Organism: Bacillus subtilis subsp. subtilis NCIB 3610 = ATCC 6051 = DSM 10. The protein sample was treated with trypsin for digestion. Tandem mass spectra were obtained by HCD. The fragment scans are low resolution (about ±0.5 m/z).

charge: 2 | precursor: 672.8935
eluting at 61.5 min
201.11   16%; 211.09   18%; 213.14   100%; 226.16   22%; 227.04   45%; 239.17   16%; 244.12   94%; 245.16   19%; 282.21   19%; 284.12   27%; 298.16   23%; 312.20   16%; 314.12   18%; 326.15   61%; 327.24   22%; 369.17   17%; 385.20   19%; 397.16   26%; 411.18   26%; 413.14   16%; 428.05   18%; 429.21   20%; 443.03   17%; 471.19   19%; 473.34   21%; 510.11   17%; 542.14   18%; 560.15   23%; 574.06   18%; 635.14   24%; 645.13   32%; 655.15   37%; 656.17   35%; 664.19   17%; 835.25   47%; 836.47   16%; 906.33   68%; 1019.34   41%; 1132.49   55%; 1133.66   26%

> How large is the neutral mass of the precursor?
Neutral mass: 1343.772 Da; formula: (m/z − 1.00728) × 2.

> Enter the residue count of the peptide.
The peptide has 12 residues.

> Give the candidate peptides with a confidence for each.
VILLASLFEDPK
Match confidence: 99%
Not ruled out: none in contention

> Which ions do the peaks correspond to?
213.14  b2
226.16  y2-H2O
227.04  y2-NH3
244.12  y2
298.16  a3
326.15  b3
411.18  a4
471.19  y4-NH3
510.11  b5
635.14  y5
835.25  y7
906.33  y8
1019.34  y9
1132.49  y10
1133.66  y10 isotope

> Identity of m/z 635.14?
The ion y5 gives the peak at m/z 635.14; it corresponds to the last 5 residues (FEDPK), charge 1+.